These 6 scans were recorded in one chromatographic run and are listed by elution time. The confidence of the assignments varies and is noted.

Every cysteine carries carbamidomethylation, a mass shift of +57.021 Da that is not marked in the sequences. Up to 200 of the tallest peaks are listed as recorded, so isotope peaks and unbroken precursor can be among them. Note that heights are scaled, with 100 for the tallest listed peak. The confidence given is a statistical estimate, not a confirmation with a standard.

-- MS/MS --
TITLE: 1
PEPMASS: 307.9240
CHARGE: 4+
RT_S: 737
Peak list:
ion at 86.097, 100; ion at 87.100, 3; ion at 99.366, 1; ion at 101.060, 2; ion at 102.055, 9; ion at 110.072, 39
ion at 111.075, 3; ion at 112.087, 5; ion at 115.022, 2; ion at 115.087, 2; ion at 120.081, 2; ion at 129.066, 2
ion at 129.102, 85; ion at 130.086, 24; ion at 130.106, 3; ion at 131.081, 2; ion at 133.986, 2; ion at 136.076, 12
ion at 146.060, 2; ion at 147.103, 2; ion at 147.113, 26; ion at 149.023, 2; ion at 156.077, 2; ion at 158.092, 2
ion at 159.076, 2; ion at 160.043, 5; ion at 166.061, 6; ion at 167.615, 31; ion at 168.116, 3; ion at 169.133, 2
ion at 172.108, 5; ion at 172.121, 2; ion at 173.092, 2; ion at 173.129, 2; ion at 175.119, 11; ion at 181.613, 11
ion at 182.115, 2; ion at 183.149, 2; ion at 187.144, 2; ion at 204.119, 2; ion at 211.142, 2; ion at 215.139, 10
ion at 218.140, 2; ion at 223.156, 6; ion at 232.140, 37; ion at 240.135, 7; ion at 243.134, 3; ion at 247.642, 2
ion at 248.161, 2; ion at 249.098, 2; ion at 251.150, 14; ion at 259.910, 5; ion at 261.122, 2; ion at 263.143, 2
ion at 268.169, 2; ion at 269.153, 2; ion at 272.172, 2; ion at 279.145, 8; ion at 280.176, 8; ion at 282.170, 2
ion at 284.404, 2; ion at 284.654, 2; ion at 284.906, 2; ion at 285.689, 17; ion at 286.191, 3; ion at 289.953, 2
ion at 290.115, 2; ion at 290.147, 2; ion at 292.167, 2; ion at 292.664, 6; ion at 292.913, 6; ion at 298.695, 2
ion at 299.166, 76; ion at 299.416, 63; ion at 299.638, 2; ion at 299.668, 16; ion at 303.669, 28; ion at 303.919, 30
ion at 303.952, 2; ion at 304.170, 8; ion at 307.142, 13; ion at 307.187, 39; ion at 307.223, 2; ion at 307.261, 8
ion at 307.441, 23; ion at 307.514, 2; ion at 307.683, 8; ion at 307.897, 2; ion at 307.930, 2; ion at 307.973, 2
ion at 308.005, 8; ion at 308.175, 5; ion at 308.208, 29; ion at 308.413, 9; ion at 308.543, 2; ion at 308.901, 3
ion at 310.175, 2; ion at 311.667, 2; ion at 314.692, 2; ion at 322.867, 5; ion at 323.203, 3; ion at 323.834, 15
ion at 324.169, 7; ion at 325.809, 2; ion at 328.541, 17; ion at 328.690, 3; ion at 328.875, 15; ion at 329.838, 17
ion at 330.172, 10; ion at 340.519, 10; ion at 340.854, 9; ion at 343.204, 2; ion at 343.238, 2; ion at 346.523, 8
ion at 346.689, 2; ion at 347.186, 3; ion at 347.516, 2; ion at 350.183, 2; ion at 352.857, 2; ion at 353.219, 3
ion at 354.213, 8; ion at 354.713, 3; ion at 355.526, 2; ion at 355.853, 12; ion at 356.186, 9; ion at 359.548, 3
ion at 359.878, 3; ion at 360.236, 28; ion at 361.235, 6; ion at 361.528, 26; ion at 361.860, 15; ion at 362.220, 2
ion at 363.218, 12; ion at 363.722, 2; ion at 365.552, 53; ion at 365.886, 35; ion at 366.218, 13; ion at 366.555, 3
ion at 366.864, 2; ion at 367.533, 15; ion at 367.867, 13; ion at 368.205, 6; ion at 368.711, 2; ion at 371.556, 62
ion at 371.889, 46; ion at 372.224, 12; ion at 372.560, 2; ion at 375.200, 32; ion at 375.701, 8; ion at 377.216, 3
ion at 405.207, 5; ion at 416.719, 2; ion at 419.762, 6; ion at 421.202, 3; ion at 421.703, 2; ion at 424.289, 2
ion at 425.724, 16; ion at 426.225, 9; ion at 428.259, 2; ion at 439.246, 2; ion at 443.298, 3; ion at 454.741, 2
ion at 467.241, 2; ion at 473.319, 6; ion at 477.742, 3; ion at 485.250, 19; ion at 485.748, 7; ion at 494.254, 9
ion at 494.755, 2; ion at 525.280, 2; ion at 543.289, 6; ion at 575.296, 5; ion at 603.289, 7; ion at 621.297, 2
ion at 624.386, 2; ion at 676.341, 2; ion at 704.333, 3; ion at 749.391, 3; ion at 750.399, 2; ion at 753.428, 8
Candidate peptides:
  KIHTGERPYK, 80%
Peaks accounted for:
147.113: y1
310.175: y2
204.119: y3^2
282.170: y4^2
346.689: y5^2
749.391: y6
375.200: y6^2
425.724: y7^2
494.254: y8^2
329.838: y8^3
367.533: y9^3
361.528: b9^3
129.102: y1-H2O
130.086: y1-NH3
292.167: y2-H2O
416.719: y7-H2O^2
485.250: y8-H2O^2
361.235: b3-H2O
362.220: b3-NH3
181.613: b3-NH3^2
232.140: b4-NH3^2
303.669: p-NH3^4
86.097: immonium L/I
102.055: immonium E
110.072: immonium H
112.087: immonium R-NH3
136.076: immonium Y
87.100: immonium L/I+i
111.075: immonium H+i
130.106: y1-H2O+i
182.115: b3-NH3^2+i
303.919: p-NH3^4+i
304.170: p-NH3^4+2i
330.172: y8^3+i
361.860: b9^3+i
367.867: y9^3+i
368.205: y9^3+2i
375.701: y6^2+i
426.225: y7^2+i
485.748: y8-H2O^2+i
494.755: y8^2+i
750.399: y6+i

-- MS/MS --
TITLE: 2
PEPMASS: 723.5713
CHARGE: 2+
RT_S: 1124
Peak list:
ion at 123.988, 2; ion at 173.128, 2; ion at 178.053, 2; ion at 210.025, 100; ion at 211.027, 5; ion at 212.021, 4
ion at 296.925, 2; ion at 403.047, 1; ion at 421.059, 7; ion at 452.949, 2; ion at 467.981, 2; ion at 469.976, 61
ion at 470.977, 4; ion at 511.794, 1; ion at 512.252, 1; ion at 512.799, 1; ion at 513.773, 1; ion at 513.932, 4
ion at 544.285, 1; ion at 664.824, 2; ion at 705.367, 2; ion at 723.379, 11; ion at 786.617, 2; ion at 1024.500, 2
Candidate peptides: no confident match

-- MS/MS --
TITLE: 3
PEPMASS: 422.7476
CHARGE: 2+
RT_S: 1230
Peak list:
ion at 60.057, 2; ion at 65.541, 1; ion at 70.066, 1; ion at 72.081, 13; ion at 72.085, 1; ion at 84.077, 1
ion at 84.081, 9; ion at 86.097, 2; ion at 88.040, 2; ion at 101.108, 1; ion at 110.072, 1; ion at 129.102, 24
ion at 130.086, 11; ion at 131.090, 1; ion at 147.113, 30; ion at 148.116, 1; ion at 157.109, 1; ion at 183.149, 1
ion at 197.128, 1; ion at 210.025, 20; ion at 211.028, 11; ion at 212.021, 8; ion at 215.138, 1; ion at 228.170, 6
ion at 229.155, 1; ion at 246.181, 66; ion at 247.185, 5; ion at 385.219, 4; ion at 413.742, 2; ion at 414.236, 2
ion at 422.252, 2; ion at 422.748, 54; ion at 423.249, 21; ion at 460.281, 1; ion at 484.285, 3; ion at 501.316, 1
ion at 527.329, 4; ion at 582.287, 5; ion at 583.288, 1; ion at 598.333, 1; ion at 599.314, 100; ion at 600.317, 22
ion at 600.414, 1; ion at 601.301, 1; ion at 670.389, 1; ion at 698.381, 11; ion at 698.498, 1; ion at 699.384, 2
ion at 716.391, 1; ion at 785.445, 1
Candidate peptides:
  RDIDVVK, 50%
  RDIVDVK, 5%
Peaks accounted for for the leading candidate:
147.113: y1
246.181: y2
460.281: y4
385.219: b3
599.314: b5
698.381: b6
129.102: y1-H2O
130.086: y1-NH3
228.170: y2-H2O
229.155: y2-NH3
582.287: b5-NH3
670.389: a6
413.742: p-H2O^2
414.236: p-NH3^2
422.748: p^2
72.081: immonium V
84.081: immonium K-NH3
86.097: immonium L/I
88.040: immonium D
101.108: immonium K
131.090: y1-NH3+i
148.116: y1+i
247.185: y2+i
423.249: p^2+i
583.288: b5-NH3+i
600.317: b5+i
699.384: b6+i

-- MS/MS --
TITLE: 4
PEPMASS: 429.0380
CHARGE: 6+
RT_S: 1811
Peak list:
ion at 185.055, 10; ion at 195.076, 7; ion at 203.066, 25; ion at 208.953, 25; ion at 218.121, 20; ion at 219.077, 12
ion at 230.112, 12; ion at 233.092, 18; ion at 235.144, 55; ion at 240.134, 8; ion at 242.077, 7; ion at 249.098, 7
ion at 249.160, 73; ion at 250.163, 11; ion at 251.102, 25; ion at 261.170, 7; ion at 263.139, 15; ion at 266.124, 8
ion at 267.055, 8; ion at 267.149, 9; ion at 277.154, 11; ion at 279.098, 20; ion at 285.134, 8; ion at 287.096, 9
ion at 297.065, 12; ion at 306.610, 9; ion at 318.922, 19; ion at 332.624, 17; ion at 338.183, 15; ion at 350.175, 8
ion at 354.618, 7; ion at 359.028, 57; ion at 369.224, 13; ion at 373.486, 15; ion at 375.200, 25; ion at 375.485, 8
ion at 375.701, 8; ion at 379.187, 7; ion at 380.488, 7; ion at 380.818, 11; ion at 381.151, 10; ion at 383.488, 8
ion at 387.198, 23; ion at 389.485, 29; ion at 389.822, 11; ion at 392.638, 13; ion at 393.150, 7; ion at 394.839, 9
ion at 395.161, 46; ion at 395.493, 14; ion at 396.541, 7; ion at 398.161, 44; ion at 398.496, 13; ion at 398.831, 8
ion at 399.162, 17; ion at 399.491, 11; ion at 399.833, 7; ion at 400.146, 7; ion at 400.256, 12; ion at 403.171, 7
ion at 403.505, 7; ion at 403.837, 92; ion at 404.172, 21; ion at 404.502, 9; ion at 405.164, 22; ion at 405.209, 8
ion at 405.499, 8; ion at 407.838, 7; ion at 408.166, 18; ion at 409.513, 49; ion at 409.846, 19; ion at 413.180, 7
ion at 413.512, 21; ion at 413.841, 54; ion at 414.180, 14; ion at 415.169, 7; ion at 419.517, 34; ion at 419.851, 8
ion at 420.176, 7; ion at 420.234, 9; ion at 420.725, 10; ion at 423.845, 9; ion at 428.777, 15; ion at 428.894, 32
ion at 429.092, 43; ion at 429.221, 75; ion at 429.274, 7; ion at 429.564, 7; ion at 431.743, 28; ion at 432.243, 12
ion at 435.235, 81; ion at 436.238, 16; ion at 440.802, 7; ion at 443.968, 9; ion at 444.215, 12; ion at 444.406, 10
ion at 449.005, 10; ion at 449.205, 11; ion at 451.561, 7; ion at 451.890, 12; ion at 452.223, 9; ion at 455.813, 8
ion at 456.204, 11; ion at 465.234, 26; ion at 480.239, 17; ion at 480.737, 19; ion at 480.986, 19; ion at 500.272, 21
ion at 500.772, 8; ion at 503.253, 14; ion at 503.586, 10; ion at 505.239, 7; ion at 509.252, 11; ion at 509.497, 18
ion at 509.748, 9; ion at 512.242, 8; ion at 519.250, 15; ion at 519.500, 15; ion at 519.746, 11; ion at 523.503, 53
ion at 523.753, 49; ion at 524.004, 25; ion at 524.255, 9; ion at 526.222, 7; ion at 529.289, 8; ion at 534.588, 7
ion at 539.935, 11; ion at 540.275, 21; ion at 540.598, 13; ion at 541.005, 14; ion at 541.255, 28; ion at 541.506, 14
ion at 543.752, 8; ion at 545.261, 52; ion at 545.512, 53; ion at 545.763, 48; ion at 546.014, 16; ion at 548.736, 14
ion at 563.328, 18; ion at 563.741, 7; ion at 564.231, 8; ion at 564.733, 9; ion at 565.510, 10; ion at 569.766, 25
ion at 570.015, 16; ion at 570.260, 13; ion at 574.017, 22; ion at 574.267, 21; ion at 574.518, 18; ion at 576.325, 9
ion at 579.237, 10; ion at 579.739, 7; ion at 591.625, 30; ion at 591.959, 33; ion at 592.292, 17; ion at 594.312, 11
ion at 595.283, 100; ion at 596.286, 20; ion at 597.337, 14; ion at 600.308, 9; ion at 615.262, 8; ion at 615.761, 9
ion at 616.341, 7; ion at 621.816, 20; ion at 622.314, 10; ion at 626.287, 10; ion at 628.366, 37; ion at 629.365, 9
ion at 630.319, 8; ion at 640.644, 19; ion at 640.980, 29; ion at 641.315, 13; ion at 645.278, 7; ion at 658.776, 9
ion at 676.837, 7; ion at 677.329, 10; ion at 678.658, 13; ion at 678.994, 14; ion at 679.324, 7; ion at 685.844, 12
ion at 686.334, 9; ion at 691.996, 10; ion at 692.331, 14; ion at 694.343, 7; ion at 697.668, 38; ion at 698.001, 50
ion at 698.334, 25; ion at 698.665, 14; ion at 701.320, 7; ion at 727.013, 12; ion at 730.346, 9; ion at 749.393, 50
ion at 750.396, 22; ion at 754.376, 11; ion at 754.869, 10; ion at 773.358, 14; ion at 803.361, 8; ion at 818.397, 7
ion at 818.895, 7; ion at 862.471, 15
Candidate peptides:
  LYDSGNFHQHQNEHIGEKPYR, 99%
Formula: C113H161N35O35; Intensity explained: 24%; Bonds covered: 15 of 20
Peaks accounted for:
338.183: y2
435.235: y3
218.121: y3^2
563.328: y4
749.393: y6
375.200: y6^2
862.471: y7
431.743: y7^2
500.272: y8^2
621.816: y10^2
685.844: y11^2
754.376: y12^2
503.253: y12^3
818.397: y13^2
591.625: y14^3
640.644: y15^3
678.658: y16^3
697.668: y17^3
277.154: b2
676.837: y11-H2O^2
677.329: y11-NH3^2
249.160: a2
381.151: internal NEH
250.163: a2+i
375.701: y6^2+i
432.243: y7^2+i
436.238: y3+i
500.772: y8^2+i
503.586: y12^3+i
591.959: y14^3+i
592.292: y14^3+2i
622.314: y10^2+i
640.980: y15^3+i
641.315: y15^3+2i
678.994: y16^3+i
679.324: y16^3+2i
698.001: y17^3+i
698.334: y17^3+2i
698.665: y17^3+3i
750.396: y6+i
818.895: y13^2+i

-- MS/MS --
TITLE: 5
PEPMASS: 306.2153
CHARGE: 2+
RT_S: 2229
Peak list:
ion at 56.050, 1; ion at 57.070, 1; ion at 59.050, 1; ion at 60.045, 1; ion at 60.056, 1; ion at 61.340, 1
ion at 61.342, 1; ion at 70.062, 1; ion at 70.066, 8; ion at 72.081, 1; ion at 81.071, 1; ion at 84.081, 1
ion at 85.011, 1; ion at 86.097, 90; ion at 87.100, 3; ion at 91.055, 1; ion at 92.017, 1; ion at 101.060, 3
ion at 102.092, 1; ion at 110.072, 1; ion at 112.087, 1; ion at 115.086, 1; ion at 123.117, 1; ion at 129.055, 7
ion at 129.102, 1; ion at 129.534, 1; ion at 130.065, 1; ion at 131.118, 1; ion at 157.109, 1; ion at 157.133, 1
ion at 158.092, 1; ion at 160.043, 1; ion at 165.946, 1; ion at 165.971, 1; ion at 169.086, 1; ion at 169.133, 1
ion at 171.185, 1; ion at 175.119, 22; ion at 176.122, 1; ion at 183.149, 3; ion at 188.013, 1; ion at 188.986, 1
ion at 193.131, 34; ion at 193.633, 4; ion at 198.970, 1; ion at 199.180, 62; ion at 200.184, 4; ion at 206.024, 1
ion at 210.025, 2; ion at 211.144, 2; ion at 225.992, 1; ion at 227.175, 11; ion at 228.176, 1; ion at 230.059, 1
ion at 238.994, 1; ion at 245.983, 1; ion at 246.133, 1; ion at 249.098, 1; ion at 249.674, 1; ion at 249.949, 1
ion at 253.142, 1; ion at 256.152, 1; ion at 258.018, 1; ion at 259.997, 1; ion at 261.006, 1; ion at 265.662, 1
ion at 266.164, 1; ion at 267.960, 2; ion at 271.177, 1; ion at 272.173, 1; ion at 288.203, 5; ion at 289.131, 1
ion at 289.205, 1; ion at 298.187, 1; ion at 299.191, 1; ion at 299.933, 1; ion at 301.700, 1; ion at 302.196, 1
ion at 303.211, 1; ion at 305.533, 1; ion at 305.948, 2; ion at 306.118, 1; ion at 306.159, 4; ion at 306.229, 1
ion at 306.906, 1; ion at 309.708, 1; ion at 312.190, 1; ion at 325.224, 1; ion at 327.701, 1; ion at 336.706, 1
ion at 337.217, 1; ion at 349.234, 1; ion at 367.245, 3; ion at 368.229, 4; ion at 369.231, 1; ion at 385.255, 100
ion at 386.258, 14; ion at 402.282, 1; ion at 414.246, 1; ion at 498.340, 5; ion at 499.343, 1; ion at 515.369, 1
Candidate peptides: no confident match

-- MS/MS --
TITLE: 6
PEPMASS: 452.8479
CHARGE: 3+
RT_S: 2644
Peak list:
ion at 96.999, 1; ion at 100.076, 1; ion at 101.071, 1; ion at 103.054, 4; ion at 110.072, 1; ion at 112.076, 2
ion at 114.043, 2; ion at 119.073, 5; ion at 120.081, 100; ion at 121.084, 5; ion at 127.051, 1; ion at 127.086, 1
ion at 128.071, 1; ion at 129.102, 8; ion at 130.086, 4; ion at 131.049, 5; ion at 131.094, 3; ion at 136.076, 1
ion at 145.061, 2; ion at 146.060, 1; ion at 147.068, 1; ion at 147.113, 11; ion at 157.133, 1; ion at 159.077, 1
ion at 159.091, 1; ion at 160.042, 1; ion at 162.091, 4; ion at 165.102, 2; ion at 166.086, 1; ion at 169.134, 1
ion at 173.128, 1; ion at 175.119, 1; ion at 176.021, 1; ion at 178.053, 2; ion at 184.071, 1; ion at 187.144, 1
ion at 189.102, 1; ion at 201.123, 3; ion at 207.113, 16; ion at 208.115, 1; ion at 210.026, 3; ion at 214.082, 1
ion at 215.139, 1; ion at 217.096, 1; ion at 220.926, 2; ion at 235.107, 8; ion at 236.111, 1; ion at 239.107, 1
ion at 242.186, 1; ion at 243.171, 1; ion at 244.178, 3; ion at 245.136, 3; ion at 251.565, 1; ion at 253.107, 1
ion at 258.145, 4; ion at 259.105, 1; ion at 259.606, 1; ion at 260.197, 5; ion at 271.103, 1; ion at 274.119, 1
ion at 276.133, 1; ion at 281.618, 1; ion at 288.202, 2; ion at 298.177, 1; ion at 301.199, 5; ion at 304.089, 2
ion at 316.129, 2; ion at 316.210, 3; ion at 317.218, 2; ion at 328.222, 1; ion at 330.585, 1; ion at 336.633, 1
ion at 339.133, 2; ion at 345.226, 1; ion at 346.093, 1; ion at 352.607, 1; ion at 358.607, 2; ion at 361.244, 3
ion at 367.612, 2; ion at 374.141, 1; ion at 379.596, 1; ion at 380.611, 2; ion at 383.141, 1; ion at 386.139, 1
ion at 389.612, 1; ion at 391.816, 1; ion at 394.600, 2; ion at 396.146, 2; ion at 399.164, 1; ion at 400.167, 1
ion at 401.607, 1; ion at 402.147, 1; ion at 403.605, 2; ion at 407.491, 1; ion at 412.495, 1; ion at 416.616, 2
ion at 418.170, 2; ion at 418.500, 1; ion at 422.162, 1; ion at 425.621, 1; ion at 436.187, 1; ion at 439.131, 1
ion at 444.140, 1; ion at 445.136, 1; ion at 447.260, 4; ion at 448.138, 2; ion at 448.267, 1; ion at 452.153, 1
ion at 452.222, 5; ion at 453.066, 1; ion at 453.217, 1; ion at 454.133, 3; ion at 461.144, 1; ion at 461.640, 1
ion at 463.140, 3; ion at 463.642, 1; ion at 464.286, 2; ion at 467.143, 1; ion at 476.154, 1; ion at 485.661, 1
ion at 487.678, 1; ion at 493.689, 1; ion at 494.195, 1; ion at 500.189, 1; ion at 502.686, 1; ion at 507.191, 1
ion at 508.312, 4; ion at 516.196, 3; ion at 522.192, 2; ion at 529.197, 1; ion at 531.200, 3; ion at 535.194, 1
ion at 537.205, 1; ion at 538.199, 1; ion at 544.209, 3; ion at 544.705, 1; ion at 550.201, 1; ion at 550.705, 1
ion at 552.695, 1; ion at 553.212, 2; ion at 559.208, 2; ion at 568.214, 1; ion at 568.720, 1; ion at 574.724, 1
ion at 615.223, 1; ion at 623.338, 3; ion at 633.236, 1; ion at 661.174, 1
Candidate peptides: unassigned

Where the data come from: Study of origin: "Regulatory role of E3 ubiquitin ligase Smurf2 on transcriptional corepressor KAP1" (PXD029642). Material from Homo sapiens was analysed. Proteolysis was carried out with trypsin. Instrument: Q Exactive (fragmentation by HCD).